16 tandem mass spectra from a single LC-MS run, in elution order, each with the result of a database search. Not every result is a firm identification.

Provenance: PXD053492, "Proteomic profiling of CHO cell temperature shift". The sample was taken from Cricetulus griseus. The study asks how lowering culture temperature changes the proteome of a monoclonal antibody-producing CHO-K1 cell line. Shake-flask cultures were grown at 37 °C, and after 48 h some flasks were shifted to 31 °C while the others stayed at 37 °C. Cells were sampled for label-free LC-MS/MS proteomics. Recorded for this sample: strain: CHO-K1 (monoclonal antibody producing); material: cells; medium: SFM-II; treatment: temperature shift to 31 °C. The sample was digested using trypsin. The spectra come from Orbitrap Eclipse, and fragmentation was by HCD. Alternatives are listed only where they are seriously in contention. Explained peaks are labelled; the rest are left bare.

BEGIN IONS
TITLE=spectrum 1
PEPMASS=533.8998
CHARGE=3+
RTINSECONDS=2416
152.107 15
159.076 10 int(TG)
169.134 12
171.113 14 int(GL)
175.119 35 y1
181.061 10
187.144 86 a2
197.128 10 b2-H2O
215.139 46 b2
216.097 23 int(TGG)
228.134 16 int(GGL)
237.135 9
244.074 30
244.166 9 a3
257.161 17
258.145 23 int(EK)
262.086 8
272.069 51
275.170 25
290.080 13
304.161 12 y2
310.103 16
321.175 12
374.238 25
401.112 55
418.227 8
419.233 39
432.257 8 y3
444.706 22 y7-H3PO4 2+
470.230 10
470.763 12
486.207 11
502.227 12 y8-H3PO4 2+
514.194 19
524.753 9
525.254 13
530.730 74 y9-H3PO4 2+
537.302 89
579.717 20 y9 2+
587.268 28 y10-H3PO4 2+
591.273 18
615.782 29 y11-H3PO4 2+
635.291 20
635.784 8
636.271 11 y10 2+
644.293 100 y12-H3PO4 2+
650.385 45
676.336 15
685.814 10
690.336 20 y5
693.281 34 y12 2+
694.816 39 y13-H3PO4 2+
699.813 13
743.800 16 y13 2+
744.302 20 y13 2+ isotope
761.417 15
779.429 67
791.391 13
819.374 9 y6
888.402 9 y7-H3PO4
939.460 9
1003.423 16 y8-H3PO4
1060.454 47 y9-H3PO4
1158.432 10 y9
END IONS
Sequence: LTGGLGDS[+79.9663]EEEKER - 99%
Modifications: phosphorylation on S8 | Calculated mass: 1598.6825 Da | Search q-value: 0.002 | Stretches of unproven order: G6-S8

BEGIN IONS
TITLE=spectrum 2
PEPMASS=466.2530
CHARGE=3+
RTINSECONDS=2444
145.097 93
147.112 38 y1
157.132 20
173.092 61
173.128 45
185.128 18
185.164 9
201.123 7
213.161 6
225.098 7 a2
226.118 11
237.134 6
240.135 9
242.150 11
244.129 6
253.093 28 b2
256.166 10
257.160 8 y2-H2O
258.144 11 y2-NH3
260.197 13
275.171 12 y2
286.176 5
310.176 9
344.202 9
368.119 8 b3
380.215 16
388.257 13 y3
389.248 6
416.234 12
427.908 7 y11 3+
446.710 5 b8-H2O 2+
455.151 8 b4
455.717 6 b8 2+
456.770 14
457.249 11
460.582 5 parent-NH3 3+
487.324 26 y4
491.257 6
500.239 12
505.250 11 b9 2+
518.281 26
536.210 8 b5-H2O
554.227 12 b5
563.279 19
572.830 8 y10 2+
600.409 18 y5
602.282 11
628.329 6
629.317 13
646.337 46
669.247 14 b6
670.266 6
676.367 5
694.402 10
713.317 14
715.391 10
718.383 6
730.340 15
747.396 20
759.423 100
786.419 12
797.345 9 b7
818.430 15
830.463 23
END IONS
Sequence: DHDSVDKIVIQK - 99%
Modifications: none | Calculated mass: 1395.7358 Da | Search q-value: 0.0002 | Cleavage: one end was not made by the enzyme | Stretches of unproven order: none

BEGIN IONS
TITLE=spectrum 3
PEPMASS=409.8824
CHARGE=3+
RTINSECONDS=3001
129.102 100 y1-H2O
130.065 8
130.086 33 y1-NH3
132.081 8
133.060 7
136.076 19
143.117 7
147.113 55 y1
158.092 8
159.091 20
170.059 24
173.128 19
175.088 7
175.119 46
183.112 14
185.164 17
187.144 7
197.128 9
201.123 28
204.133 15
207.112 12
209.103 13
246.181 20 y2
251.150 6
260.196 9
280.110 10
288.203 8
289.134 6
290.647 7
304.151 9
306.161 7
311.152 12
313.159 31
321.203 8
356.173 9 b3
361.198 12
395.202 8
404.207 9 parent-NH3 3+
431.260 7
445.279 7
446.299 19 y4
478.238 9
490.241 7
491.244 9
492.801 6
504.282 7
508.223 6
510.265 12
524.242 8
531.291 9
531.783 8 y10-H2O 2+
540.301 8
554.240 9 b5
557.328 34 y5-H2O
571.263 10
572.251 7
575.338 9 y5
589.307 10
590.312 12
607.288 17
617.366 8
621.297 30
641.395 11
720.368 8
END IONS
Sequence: FAHTN[-17.0265]VESLVK - 65%

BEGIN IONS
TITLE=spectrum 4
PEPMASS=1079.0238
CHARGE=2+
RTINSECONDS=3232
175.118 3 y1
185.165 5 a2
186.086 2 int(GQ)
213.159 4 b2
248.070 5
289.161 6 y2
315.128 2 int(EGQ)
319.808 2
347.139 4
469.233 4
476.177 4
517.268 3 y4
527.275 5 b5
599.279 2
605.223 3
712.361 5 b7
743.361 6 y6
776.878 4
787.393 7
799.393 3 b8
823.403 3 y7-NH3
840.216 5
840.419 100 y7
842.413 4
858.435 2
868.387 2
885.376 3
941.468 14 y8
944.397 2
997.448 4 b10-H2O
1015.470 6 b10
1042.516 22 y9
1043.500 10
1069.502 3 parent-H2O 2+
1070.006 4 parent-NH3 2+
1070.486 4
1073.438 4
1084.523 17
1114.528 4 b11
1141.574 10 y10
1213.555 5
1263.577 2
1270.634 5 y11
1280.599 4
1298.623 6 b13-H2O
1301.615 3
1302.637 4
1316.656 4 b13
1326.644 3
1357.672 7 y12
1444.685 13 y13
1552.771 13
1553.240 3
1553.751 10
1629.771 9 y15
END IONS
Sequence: IVEGQGQSSEVTTPPEEVNR isolated at M+1 - 99%
Modifications: none | Calculated mass: 2155.0393 Da | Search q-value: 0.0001 | Stretches of unproven order: I1-V2, E3-Q5, G6-Q7, P15-E16, E17-V18

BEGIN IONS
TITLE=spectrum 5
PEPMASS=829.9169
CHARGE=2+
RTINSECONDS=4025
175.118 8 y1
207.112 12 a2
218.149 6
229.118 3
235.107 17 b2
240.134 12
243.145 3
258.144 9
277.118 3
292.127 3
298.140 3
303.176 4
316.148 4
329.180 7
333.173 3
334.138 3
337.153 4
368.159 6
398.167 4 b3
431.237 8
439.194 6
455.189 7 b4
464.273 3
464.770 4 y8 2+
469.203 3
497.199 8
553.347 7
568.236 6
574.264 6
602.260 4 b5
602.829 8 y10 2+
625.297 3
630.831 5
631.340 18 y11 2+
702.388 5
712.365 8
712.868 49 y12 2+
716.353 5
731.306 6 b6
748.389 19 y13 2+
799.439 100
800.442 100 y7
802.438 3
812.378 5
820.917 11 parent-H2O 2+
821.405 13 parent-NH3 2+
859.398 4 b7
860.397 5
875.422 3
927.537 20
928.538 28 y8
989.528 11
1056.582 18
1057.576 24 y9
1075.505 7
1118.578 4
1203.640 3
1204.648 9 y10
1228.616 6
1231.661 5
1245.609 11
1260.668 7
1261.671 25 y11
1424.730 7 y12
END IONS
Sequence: YAYGFEKPSAIQER - 90%
Modifications: none | Calculated mass: 1657.8100 Da | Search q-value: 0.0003 | Cleavage: one end was not made by the enzyme | Stretches of unproven order: P8-E13

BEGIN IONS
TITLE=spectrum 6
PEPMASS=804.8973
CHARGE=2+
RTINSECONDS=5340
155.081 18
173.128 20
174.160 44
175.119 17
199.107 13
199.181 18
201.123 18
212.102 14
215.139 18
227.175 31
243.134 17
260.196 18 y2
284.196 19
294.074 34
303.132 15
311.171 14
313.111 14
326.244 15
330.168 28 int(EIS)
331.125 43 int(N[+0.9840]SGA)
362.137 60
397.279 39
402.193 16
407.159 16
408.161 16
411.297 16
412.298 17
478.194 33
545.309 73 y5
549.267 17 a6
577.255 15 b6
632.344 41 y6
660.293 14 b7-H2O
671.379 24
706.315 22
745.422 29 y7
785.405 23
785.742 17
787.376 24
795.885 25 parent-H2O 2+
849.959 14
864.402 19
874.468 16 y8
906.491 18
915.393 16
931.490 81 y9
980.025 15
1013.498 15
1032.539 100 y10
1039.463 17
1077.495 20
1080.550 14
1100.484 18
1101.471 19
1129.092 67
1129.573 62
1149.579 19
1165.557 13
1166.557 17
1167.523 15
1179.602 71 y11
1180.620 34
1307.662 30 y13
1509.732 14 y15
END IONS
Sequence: VN[+0.9840]SGAFTGEISPGMIK - 98%
Modifications: deamidation on N2 | Calculated mass: 1607.7865 Da | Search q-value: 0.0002 | Stretches of unproven order: N2-S3, G4-A5, P12-M14, I15-K16

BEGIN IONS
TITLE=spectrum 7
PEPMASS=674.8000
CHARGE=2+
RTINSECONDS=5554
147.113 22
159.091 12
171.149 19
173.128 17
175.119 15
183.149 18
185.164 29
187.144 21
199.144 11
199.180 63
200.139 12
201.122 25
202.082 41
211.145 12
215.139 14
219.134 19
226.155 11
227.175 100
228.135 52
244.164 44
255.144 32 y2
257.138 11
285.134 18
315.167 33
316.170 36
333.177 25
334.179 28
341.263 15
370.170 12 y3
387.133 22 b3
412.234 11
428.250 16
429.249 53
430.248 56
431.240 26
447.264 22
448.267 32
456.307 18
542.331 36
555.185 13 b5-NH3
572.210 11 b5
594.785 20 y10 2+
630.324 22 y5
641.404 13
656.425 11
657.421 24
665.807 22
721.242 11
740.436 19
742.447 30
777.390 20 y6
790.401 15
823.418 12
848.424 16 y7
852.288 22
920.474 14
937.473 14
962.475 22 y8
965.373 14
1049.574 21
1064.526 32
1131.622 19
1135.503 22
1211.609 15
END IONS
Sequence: C[+57.0215]PENAFFLDHV - 90%
Modifications: carbamidomethylation on C1 | Calculated mass: 1347.5918 Da | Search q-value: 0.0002 | Cleavage: one end was not made by the enzyme | Stretches of unproven order: P2-E3, F7-L8, H10-V11

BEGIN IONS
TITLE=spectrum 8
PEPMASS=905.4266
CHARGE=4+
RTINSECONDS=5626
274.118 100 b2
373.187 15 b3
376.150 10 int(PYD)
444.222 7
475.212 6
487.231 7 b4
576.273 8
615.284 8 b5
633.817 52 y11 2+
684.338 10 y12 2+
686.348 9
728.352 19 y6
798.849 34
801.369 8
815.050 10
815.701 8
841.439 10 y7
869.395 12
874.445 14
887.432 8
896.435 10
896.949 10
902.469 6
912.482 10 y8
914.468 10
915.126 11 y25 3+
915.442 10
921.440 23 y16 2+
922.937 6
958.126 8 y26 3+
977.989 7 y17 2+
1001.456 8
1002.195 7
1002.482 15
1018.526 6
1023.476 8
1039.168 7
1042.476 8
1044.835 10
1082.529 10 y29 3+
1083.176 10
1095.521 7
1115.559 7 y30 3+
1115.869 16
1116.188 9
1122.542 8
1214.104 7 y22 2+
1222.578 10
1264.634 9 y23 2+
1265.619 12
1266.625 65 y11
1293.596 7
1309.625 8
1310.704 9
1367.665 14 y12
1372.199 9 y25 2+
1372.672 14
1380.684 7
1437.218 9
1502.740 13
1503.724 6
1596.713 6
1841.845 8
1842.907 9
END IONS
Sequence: SWVNQMESQTGEASKLPYDVTPEQALSHEEVK isolated at M+1 - 50%; SWVNQMESQ[+0.9840]TGEASKLPYDVTPEQALSHEEVK - 40%
The 1 Da shift has two readings: isotope or deamidation.

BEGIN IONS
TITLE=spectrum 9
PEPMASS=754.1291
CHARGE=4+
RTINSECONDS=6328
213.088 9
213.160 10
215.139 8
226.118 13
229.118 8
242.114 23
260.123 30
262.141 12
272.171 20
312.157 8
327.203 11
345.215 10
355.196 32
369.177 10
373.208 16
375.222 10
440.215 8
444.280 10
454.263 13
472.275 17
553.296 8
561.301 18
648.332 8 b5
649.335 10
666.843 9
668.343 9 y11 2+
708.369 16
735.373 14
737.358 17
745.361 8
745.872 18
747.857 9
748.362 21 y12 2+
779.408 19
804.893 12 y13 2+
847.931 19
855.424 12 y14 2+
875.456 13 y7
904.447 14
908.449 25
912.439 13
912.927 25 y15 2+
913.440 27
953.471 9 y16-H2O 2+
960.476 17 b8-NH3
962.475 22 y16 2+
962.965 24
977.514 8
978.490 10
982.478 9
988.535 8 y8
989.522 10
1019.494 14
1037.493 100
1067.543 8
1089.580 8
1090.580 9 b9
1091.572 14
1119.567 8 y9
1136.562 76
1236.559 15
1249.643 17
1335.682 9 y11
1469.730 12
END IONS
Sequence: VKEYQVETIVDTLC[+57.0215]TN[+0.9840]MLSDKEQLR - 80%

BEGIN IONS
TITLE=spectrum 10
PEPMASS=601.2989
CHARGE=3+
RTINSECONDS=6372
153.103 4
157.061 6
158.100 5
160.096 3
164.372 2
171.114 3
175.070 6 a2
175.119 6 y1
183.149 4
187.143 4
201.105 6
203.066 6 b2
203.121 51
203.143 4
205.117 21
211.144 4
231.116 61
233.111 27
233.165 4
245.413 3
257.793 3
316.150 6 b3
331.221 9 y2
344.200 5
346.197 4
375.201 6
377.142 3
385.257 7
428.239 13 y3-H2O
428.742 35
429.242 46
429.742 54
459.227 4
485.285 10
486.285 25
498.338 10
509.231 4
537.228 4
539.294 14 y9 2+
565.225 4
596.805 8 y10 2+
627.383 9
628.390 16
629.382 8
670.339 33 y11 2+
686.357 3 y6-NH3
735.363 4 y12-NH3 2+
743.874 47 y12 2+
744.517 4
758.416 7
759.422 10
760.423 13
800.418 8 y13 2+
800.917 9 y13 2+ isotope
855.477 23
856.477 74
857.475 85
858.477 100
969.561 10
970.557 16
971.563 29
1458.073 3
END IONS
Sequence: SDIFFDNFIISGDRR - 99%
Modifications: none | Calculated mass: 1800.8795 Da | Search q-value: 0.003 | Cleavage: one end was not made by the enzyme | Stretches of unproven order: S1-D2, N7-D13

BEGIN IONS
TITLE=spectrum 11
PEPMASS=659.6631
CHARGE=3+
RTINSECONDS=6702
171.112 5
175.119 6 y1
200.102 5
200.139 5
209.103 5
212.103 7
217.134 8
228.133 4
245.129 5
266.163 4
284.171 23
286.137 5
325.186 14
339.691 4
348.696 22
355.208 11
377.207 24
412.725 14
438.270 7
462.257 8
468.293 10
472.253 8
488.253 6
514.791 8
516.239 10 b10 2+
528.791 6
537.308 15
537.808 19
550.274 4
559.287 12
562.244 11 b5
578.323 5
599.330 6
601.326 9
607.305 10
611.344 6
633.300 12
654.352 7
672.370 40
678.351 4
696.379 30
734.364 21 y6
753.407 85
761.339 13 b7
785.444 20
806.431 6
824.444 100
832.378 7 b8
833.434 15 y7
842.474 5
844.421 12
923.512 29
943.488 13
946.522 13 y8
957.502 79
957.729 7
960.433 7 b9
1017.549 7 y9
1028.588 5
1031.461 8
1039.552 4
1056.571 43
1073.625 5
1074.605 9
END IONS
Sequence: C[+39.9949]HAPLAQAQALVTSELER - 35%

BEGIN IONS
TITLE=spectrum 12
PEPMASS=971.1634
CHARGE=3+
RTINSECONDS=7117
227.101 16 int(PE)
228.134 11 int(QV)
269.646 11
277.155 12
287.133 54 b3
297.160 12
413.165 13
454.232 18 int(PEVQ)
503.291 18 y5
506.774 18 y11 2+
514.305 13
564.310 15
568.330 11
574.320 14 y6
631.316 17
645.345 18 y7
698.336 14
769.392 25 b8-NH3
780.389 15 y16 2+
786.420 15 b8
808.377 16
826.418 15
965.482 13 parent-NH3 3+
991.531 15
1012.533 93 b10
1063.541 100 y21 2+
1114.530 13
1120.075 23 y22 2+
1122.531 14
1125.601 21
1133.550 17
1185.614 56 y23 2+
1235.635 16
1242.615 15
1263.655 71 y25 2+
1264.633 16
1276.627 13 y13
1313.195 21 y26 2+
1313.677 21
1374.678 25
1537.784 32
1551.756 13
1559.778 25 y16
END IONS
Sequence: TGQVGVMLPEVQLPEGELPAQAAAGADLK + a sodium ion in place of a proton (+21.982 Da) (site open) - 40%

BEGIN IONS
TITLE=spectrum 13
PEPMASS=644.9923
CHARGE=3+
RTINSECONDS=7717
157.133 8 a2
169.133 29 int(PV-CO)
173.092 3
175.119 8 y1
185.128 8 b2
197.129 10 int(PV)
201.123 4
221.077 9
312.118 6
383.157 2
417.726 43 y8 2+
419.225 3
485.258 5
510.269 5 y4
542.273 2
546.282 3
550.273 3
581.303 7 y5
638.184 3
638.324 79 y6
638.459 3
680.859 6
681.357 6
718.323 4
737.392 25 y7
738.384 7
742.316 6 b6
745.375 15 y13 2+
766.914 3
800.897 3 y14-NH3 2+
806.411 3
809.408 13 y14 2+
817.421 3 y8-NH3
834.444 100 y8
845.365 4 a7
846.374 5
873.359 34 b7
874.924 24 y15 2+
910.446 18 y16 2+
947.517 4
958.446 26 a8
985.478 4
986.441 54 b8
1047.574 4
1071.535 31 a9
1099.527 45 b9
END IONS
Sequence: LAMQEFMILPVGASTFR, carrying a sodium ion in place of a proton (+21.982 Da) at an undetermined site - 90%

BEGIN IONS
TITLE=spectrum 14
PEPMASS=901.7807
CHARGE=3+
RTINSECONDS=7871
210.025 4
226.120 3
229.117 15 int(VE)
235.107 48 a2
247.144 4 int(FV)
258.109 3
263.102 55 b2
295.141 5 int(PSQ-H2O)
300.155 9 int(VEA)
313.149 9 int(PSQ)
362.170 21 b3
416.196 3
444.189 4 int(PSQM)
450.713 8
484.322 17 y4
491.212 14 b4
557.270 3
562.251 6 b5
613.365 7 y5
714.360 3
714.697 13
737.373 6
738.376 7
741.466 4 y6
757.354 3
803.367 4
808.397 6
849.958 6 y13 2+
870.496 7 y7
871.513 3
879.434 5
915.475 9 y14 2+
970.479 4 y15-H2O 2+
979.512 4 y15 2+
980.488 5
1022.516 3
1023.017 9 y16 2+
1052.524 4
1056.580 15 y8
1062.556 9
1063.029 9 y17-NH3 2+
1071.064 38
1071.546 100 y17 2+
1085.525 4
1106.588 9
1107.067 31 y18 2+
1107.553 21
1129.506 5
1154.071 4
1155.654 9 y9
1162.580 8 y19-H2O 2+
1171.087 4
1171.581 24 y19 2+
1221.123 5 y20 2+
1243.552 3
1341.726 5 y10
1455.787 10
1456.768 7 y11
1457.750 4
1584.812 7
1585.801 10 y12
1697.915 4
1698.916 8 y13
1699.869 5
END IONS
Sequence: DFVEAPSQMLEN[+0.9840]WVWEKEPLVR - 85%
Modifications: deamidation on N12 | Calculated mass: 2702.3050 Da | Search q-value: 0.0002 | Stretches of unproven order: D1-F2, P19-R22

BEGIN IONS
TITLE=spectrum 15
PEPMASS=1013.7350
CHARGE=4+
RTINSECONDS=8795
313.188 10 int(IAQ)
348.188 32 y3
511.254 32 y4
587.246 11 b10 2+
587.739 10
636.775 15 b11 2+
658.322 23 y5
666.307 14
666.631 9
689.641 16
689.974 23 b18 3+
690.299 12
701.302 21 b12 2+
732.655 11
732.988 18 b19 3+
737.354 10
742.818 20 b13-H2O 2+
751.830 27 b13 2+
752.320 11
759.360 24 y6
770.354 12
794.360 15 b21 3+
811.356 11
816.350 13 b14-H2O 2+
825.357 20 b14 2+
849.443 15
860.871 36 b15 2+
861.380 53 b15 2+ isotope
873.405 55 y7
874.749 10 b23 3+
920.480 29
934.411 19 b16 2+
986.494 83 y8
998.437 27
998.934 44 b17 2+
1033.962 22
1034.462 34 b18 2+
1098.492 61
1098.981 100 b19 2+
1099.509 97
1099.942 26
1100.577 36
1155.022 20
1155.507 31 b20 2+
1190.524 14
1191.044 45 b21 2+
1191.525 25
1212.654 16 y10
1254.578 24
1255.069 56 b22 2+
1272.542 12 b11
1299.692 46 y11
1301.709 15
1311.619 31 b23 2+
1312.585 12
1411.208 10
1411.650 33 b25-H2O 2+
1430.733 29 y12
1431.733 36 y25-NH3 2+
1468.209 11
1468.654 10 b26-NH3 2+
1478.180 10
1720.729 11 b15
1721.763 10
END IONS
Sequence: PEEVHHGEEEVETFAFQ[+0.9840]AEIAQLMSLIINTFYSNK - 40%; PEEVHHGEEEVETFAFQAEIAQ[+0.9840]LMSLIINTFYSNK - 35%; PEEVHHGEEEVETFAFQAEIAQLMSLIINTFYSNK isolated at M+1 - 20%

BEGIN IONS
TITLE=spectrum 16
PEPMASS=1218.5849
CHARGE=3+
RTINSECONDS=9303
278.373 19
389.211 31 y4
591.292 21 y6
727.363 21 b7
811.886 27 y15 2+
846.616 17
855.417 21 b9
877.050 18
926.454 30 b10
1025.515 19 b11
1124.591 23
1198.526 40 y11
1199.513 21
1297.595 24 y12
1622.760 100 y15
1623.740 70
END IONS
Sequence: DVAQEALGAAVIGIDEGQFFPDIVEFCEVMANAGK - 90%
Modifications: none | Calculated mass: 3652.7429 Da | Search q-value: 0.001 | Stretches of unproven order: D1-L7, G8-A9, I12-F20, P21-I23, E25-V29, M30-A31, N32-K35